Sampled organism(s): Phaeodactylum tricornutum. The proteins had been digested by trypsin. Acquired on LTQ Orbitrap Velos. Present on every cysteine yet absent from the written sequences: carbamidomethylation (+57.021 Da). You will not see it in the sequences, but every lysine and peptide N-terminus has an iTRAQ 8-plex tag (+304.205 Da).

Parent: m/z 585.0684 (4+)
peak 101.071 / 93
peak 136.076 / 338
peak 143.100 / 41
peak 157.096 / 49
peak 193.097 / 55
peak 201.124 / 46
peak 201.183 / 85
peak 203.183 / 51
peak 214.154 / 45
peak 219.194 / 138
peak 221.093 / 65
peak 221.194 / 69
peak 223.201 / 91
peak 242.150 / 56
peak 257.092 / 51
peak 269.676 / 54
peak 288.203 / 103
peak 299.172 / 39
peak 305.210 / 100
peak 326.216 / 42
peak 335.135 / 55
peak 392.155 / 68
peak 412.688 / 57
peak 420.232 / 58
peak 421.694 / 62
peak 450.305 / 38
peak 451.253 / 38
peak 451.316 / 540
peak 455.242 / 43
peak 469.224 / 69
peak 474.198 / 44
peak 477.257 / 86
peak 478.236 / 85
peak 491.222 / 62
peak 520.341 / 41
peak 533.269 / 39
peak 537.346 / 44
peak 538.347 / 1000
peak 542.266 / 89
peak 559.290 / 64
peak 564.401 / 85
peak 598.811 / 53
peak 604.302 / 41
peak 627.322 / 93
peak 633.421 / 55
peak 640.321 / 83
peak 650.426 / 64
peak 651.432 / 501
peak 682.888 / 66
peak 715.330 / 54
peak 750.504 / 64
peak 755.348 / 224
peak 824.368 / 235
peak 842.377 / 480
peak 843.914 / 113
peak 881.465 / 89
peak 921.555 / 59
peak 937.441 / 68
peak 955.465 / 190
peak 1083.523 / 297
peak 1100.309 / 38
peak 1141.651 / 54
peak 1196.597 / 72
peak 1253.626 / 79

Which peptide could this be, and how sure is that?
DGYDSIQIGYGNVLSK
Probability correct: 99%

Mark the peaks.
Q immonium 101.071, Y immonium 136.076, internal GY-28 193.097, internal SI 201.124, internal IQ-28 214.154, internal GY 221.093, internal IQ 242.150, y(2)^2 269.676, internal QIG 299.172, intact tag 305.210, y(3)^2 326.216, internal YGN 335.135, internal GYGN 392.155, b(1) 420.232, y(1) 451.316, b(2) 477.257, y(2)-18 520.341, y(2) 538.347, y(3)-18 633.421, b(3) 640.321, y(3) 651.432, y(10)-18^2 682.888, y(4) 750.504, b(4) 755.348, b(5)-18 824.368, b(5) 842.377, y(6) 921.555, b(6)-18 937.441, b(6) 955.465, b(7) 1083.523, y(8) 1141.651, b(8) 1196.597, b(9) 1253.626

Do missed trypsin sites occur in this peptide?
Missed cleavages: none.

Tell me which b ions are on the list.
b1, b2, b3, b4, b5, b6, b7, b8 and b9.

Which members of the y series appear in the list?
y1, y2, y3, y4, y6 and y8.

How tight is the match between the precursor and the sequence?
Theoretical m/z = 585.0691, thus error = -1.2 ppm.